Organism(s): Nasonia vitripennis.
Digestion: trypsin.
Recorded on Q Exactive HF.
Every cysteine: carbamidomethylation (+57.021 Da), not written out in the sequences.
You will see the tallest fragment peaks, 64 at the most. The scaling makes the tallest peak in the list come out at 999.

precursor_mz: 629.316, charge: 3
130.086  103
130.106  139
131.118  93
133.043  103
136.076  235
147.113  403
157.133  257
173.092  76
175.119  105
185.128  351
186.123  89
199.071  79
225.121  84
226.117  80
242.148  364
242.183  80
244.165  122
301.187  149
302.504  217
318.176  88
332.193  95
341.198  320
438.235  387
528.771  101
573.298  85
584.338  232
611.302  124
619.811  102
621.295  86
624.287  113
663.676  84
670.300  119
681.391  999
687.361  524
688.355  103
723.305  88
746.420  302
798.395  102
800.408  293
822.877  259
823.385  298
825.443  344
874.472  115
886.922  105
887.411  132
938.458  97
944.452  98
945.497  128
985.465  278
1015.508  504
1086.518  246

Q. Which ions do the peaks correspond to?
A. y(1) = 147.11, y(2) = 244.17, y(5) = 584.34, y(6) = 681.39, y(6)^2 = 341.20, y(8) = 825.44, y(9) = 985.47, y(10) = 1086.52, y(15)^2 = 822.88, y(16)^2 = 886.92, b(2) = 242.18, b(7) = 800.41, y(1)-NH3 = 130.09, y(6)-H2O^2 = 332.19, b(6)-NH3 = 670.30, int PPDK = 438.24, imm C(cam) = 133.04, y(15)^2 isotope = 823.39

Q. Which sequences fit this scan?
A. IKDSENITCGSPPDKPK (prob. 0.99)

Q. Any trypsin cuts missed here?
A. 1; cleavage was missed after K2.